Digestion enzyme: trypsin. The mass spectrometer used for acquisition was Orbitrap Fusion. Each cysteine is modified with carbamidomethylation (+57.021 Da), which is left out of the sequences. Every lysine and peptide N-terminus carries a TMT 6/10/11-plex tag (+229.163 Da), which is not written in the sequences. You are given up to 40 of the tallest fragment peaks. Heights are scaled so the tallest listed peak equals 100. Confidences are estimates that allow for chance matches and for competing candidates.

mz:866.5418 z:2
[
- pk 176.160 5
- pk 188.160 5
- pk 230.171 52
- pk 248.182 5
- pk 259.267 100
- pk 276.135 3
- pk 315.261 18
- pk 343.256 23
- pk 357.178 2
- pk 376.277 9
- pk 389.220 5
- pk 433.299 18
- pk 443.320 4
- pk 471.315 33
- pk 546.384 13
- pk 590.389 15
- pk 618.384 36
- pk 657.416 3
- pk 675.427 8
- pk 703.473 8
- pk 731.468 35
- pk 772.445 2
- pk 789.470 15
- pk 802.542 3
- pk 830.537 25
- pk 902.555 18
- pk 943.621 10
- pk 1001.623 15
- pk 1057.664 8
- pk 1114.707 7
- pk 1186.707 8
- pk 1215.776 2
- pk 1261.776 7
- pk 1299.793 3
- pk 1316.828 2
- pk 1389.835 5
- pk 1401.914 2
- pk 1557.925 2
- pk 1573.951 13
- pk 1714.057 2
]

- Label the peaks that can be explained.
  230.171 whole tag | 276.135 internal-QF | 315.261 a1 | 343.256 b1 | 357.178 internal-LNE | 376.277 y1 | 389.220 internal-QFI | 433.299 y2 | 443.320 a2 | 471.315 b2 | 546.384 y3 | 590.389 a3 | 618.384 b3 | 657.416 y4-18 | 675.427 y4 | 703.473 a4 | 731.468 b4 | 772.445 y5-17 | 789.470 y5 | 802.542 a5 | 830.537 b5 | 902.555 y6 | 943.621 b6 | 1001.623 y7 | 1057.664 b7 | 1114.707 y8 | 1186.707 b8 | 1261.776 y9 | 1299.793 b9 | 1389.835 y10

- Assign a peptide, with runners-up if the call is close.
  {"IQFIVLNELGK": "99%"}